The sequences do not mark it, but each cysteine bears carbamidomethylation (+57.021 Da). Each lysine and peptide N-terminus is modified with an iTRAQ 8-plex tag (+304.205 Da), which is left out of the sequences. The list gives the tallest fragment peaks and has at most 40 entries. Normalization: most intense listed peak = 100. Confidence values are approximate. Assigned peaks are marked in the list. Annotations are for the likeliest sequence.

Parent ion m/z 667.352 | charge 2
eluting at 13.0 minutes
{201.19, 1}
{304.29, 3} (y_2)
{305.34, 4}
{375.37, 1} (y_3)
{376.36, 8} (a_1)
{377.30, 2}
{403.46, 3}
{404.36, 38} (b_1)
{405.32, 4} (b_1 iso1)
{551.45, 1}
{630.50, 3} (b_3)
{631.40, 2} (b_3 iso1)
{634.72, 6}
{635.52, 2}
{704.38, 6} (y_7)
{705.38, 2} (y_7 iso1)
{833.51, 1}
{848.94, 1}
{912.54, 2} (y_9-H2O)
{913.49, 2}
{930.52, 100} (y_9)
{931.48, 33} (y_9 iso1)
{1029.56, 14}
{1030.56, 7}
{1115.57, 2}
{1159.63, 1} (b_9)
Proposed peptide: VPEGNSAAER
Match confidence: 99%
Mods: only the fixed ones; Calculated monoisotopic mass: 1332.6940 Da; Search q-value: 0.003; From protein: 2-oxoglutarate and iron-dependent oxygenase domain-containing protein 3 (Ogfod3, Q5M843)

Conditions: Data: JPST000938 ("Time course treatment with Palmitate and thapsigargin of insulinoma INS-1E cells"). The sample comes from Rattus rattus. The sample: material: INS-1E insulinoma cells; strain: INS-1E. The protease used was trypsin. Instrument: LTQ Orbitrap Velos (fragmentation by CID). Fragment masses are of low resolution, good to about 0.5 m/z.